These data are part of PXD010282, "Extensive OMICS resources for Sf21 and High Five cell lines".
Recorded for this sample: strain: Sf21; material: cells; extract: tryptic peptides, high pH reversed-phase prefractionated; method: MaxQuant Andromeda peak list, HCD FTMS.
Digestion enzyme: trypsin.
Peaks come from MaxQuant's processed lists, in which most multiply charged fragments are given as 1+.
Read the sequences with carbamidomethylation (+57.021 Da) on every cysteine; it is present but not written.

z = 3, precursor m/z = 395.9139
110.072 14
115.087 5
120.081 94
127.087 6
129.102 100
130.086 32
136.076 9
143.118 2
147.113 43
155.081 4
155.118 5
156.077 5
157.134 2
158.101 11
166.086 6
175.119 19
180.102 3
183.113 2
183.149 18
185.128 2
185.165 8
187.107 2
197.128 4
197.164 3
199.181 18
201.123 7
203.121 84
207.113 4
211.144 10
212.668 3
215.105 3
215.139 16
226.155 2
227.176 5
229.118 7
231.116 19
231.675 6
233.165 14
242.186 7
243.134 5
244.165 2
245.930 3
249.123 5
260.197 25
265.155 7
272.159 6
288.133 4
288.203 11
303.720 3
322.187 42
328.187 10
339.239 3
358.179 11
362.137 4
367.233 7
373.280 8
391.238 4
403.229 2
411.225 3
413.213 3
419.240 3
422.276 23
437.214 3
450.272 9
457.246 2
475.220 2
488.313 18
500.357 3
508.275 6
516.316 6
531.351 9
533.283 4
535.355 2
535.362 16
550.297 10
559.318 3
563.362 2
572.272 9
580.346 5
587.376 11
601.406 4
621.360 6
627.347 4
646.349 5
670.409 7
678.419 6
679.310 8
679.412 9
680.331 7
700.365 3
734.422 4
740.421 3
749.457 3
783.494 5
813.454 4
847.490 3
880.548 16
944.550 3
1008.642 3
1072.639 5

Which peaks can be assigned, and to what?
- 147.113: y1
- 260.197: y2
- 373.280: y3
- 488.313: y4
- 587.376: y5
- 847.490: y7
- 944.550: y8
- 1072.639: y9
- 242.186: b2
- 339.239: b3
- 813.454: b7
- 129.102: y1-H2O
- 130.086: y1-NH3
- 670.409: y6-CH4SO
- 783.494: y7-CH4SO
- 880.548: y8-CH4SO
- 1008.642: y9-CH4SO
- 535.362: b5-CH4SO
- 749.457: b7-CH4SO

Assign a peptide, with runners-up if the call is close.
LKPLM[Oxidation]VDLIK
Posterior probability: 99%

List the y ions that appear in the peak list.
y1, y2, y3, y4, y5, y7, y8 and y9.

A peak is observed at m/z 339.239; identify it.
The peak at m/z 339.239 is the ion b3, which here means the first 3 residues (LKP), charge 1+.

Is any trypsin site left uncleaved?
No.